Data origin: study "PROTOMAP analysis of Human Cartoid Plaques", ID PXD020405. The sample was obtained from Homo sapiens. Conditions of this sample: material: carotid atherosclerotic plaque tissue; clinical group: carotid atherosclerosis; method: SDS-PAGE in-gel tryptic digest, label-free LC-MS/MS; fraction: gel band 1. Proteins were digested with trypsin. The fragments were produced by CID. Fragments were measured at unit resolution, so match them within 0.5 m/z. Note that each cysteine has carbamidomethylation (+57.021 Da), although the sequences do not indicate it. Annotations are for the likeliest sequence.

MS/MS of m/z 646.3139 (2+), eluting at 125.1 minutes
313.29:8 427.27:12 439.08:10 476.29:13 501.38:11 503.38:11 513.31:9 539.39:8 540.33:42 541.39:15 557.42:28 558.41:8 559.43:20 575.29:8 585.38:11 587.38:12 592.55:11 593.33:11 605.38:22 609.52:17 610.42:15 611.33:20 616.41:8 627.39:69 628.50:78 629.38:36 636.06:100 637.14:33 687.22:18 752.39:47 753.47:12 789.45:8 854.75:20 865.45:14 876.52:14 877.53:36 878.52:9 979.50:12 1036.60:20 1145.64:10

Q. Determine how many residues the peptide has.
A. A total of 11 residues.

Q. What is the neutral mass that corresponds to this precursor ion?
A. 1290.613 Da [(m/z − 1.00728) × 2].

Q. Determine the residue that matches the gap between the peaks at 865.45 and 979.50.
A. Peak-to-peak difference 114.05; matches asparagine (N), residue mass 114.04.

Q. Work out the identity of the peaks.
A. b3 (313.29); b4 (427.27); y4 (476.29); b5 (540.33); b5 13C (541.39); y10++ (575.29); y5 (605.38); y6 (752.39); y6 13C (753.47); y7 (865.45); y8 (979.50); y9 (1036.60); b10 (1145.64)

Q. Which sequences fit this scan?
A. [Formyl]-NIGNLFEEAEK (strong, 90%)